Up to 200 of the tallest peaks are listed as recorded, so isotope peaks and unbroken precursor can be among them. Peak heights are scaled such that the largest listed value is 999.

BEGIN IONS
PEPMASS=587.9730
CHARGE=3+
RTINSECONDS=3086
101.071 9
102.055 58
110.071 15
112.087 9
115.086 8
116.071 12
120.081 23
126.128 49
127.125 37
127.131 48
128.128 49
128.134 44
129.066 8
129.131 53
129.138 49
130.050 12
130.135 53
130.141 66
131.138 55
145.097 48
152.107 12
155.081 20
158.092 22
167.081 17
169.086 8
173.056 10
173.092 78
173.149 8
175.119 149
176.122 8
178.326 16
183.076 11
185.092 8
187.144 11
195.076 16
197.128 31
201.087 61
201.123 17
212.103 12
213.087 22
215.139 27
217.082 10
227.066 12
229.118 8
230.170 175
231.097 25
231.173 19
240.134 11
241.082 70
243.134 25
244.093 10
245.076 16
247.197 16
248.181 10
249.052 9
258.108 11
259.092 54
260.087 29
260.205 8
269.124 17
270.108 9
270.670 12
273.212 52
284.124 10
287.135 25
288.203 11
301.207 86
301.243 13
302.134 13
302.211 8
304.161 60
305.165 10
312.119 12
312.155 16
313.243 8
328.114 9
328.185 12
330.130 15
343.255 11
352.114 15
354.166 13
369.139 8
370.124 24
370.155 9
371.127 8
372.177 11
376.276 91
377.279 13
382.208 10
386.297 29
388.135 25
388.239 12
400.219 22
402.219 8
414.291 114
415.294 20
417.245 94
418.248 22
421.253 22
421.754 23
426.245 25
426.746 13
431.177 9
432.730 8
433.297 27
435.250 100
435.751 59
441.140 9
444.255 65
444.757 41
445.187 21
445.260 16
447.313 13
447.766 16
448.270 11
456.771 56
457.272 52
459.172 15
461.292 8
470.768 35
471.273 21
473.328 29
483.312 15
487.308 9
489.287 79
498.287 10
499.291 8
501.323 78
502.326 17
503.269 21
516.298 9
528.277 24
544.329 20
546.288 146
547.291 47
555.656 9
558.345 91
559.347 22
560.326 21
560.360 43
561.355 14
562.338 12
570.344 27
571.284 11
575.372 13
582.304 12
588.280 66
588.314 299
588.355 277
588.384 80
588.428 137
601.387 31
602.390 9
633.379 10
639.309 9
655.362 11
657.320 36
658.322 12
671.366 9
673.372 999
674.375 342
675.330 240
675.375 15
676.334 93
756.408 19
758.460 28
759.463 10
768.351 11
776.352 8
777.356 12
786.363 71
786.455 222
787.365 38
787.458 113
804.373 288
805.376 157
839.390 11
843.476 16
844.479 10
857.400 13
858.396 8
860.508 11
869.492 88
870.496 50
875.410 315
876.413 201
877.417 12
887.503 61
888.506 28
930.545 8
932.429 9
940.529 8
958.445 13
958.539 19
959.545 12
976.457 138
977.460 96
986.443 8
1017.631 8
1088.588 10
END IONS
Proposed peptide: (tmt)-AISGDLTAEEELER (confident)
Molecular formula: C71[13C]4H125N18[15N]O29 | Calculated mass: 1760.8995 Da | Intensity explained: 71% | Bond coverage: 13 of 13 | Organism: Mus musculus | Observed mass: 1760.897 Da | Residues whose order the peaks leave open: none
Ion assignments: y1 at 175.119, y2 at 304.161, y3 at 417.245, y4 at 546.288, y5 at 675.330, y6 at 804.373, y7 at 875.410, y8 at 976.457, b1 at 301.207, b2 at 414.291, b3 at 501.323, b4 at 558.345, b5 at 673.372, b6 at 786.455, b7 at 887.503, b8 at 958.539, y1-NH3 at 158.092, y2-NH3 at 287.135, y3-NH3 at 400.219, y4-H2O at 528.277, y5-H2O at 657.320, y6-H2O at 786.363, y7-H2O at 857.400, y8-H2O at 958.445, b3-H2O at 483.312, b5-H2O at 655.362, b7-H2O at 869.492, b8-H2O at 940.529, a1 at 273.212, a2 at 386.297, a3 at 473.328, a6 at 758.460, a8 at 930.545, precursor-NH3³⁺ at 582.304, TA-CO internal at 145.097, TA-H2O internal at 155.081, GD internal at 173.056, TA internal at 173.092, AE-H2O internal at 183.076, LT-CO internal at 187.144, LT-H2O internal at 197.128, AE internal at 201.087, IS internal at 201.123, LT internal at 215.139, DL internal at 229.118, EE-CO internal at 231.097, EE-H2O internal at 241.082, EL internal at 243.134, EE internal at 259.092, SGD internal at 260.087, TAE-H2O internal at 284.124, TAE internal at 302.134, AEE-H2O internal at 312.119, AEE internal at 330.130, EEL-H2O internal at 354.166, EEE-H2O internal at 370.124, EEL internal at 372.177, EEE internal at 388.135, TAEE internal at 431.177, AEEE internal at 459.172, Imm-E at 102.055, Imm-R-NH3 at 112.087, tag ion at 230.170, reporter ion at 126.128, reporter ion at 127.125, reporter ion at 127.131, reporter ion at 128.128, reporter ion at 128.134, reporter ion at 129.131, reporter ion at 129.138, reporter ion at 130.135, reporter ion at 130.141, reporter ion at 131.138, y1 isotope at 176.122, tag ion isotope at 231.173, b1 isotope at 302.211, y2 isotope at 305.165, EEE-H2O internal isotope at 371.127, b2 isotope at 415.294, y3 isotope at 418.248, b3 isotope at 502.326, y4 isotope at 547.291, b4 isotope at 559.347, y5-H2O isotope at 658.322, b5 isotope at 674.375, b5 2nd isotope at 675.375, y5 isotope at 676.334, a6 isotope at 759.463, y6-H2O isotope at 787.365, b6 isotope at 787.458, y6 isotope at 805.376, y7-H2O isotope at 858.396, b7-H2O isotope at 870.496, y7 isotope at 876.413, y7 2nd isotope at 877.417, b7 isotope at 888.506, b8 isotope at 959.545, y8 isotope at 977.460

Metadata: The sample originates from Mus musculus. Sample conditions: strain: C57BL/6J; material: quadriceps muscle; extract: TiO2 phosphopeptide enrichment (acetyl-lysine flow-through); sex: female; mixed groups: young, aged, aged + Corylin, pooled reference. Cleaved with trypsin. Recorded on Orbitrap Fusion Lumos.